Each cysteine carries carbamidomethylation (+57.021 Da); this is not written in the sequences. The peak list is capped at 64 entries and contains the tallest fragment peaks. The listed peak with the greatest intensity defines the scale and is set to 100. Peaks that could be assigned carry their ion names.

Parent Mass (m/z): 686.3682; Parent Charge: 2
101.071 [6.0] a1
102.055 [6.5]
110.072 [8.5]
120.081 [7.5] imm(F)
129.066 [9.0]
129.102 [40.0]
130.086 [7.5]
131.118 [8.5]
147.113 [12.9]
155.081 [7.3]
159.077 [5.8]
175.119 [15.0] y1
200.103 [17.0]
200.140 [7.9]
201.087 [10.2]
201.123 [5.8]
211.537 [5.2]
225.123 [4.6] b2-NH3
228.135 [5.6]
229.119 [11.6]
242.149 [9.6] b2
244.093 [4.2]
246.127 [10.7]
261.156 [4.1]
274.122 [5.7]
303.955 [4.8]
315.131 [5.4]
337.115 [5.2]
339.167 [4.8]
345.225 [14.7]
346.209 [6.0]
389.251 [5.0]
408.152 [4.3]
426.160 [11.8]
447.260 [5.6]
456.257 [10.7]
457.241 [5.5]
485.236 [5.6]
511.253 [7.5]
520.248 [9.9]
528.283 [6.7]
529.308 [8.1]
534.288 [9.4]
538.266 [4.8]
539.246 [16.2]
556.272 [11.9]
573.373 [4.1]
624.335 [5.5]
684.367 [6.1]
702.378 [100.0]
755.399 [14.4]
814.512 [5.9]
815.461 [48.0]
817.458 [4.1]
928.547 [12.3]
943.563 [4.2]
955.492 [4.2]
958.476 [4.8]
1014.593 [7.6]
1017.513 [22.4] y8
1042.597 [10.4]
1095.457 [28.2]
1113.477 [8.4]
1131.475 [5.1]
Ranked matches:
* QLLLDTTDKFR with a sodium ion in place of a proton (+21.982 Da); the site is not settled, probability 25%
* anything else, probability 75%
Neutral mass: 1370.722 Da

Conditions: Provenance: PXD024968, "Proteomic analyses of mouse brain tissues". The specimen is from Mus musculus. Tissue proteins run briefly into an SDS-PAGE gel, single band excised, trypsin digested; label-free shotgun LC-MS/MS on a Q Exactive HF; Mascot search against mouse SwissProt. The digestion used trypsin. Precursors were fragmented using HCD; instrument: Q Exactive HF.